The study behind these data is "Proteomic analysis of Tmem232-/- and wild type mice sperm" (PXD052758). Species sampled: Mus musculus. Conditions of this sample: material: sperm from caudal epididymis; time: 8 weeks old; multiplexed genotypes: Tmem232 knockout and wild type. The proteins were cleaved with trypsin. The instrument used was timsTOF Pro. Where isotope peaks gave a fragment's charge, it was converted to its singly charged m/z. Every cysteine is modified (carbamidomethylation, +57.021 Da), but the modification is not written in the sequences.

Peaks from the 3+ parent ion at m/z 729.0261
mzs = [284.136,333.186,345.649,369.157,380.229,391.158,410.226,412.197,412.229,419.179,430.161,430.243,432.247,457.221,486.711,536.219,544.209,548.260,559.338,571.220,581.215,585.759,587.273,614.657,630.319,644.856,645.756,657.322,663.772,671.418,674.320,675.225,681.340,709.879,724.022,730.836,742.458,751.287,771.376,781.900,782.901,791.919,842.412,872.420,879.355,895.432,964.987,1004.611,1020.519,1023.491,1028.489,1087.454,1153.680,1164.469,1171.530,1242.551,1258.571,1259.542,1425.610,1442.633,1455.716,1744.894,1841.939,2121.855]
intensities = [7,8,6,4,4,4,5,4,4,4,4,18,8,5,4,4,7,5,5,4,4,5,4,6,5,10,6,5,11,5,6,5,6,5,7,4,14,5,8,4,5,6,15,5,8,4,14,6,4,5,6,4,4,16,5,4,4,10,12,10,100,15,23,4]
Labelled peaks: 333.186 [y2 +WK]; 430.243 [y3 +P]; 671.418 [y5 +LK]; 742.458 [y6 +A]; 1004.611 [y8 +YV]; 644.856 [y10²⁺ +HF]; 412.229 [y3-H2O]; 781.900 [y12-H2O²⁺]; 1020.519 [y16-NH3²⁺]; 751.287 [b6-NH3]; 879.355 [b7-H2O]; 1164.469 [b9-NH3]; 663.772 [b10-H2O²⁺]; 1425.610 [b11-H2O]
Candidate sequences:
  QESPYYEHFYVALKPWK (highly likely)
Modifications: none
Formula: C107H145N23O27
Error: -5.3 ppm
Bonds covered: 6 of 16
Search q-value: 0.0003
From protein: Protein O-glucosyltransferase 3 (Poglut3, G5E897)